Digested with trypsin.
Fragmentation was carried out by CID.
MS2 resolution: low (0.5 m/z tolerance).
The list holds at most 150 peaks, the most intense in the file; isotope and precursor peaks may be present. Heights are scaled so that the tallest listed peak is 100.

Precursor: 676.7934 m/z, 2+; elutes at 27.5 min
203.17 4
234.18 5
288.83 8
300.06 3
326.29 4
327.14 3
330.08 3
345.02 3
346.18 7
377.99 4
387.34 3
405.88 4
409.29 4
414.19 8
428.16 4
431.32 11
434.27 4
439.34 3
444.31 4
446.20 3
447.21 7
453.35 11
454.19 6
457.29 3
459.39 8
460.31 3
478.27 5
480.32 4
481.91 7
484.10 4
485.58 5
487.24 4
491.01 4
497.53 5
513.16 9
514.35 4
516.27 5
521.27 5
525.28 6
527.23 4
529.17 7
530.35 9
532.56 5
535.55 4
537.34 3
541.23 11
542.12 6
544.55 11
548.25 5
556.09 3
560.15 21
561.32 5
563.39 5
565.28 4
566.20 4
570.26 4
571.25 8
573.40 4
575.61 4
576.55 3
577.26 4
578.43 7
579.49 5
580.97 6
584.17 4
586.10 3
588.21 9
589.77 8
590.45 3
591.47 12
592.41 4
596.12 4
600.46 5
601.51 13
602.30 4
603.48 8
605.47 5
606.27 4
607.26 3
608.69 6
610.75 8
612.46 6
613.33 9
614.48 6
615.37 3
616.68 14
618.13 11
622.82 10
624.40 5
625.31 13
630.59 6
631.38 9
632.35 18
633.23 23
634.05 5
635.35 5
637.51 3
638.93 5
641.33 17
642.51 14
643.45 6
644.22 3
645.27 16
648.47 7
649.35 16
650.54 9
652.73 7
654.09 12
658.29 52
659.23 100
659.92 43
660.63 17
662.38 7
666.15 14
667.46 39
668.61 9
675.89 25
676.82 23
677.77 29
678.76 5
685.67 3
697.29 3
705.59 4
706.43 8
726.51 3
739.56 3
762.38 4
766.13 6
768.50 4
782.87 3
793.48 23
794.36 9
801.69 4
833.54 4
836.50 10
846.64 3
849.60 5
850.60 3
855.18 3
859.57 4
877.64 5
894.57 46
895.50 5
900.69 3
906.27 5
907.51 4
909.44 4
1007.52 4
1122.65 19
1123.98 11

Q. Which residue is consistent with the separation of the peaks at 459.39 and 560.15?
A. For a gap of 100.76, the match is threonine (T), with residue mass 101.05.

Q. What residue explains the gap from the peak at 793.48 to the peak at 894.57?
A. Subtraction gives 101.09, which matches the residue mass of threonine (T) (101.05).

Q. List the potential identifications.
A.
#1 TEDITSDADETR [0.99]

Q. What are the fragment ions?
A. y5 = 591.47; y6 = 706.43; y7 = 793.48; y8 = 894.57; y9 = 1007.52; y10 = 1122.65; b3 = 346.18; b4 = 459.39; b5 = 560.15; b7 = 762.38; b8 = 833.54; a4 = 431.32; prec-18^2+ = 667.46; b4 iso1 = 460.31; b5 iso1 = 561.32; y5 iso1 = 592.41; y7 iso1 = 794.36; y8 iso1 = 895.50

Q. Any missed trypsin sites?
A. No missed sites.

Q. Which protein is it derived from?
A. Zinc-ribbon domain-containing protein (SAMN02745229_03297, A0A1M6C7E3, Butyrivibrio fibrisolvens), residues 146 to 157.

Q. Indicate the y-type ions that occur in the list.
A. y5, y6, y7, y8, y9 and y10.